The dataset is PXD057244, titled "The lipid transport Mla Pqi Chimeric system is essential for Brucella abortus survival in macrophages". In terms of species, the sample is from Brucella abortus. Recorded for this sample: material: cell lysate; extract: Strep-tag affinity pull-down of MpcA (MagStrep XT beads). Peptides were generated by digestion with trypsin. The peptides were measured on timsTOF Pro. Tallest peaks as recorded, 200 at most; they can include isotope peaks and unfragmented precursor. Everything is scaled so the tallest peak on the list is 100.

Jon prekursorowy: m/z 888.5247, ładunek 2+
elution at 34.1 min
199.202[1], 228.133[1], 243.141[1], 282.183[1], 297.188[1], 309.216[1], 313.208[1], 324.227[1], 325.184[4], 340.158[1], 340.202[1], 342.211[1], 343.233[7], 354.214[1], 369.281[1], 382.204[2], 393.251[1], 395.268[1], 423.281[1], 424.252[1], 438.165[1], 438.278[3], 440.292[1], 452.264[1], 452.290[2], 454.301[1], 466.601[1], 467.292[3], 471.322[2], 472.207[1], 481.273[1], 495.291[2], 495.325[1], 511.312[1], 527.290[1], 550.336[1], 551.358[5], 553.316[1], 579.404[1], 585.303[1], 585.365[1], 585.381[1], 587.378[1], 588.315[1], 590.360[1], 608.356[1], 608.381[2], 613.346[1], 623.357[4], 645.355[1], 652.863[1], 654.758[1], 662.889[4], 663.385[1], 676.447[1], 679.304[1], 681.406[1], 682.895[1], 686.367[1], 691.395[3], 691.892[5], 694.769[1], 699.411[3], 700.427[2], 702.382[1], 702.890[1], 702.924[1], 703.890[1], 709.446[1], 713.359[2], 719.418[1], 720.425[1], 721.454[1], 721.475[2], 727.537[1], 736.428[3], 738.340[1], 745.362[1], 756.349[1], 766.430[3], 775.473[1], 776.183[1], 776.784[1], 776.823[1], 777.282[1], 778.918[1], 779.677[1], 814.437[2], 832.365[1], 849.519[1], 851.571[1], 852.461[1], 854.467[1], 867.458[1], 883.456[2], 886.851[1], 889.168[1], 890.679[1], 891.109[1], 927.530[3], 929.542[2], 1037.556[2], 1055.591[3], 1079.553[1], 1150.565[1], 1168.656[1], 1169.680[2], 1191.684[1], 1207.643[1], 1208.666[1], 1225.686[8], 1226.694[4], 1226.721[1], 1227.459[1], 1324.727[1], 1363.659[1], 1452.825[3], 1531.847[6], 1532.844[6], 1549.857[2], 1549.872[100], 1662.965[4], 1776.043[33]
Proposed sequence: LIPAGVGLQIDNNKPVK [99%]
Molecular formula: C80H138N22O23
Theoretical neutral mass: 1775.0305 Da
Precursor error: +2.4 ppm
Bonds covered: 14 of 16
Protein: Invasion associated locus B family protein (BruAb2_0649, Q577X4)
Protein positions: 89-105
Organism: Brucella abortus
Observed mass: 1775.035 Da
Peak labels: int(AGV) 228.133, int(IPA) 282.183, b3 324.227, int(NKP) 340.202, y3 343.233, b4 395.268, b5 452.290, y4-NH3 454.301, y4 471.322, int(PAGVGL) 495.291, b6 551.358, y5 585.381, b7-H2O 590.360, b7 608.381, y11^2 613.346, y12^2 662.889, y12^2 isotope 663.385, y13-NH3^2 682.895, y13^2 691.395, y13^2 isotope 691.892, y6 699.411, b8 721.475, y15-H2O^2 766.430, y7 814.437, b9 849.519, y8 927.530, y9-H2O 1037.556, y9 1055.591, y10 1168.656, b12 1191.684, y11-NH3 1208.666, y11 1225.686, y11 isotope 1226.694, y14 1452.825, y15-H2O 1531.847, y15-H2O isotope 1532.844, y15 1549.872, y16 1662.965, prec 1776.043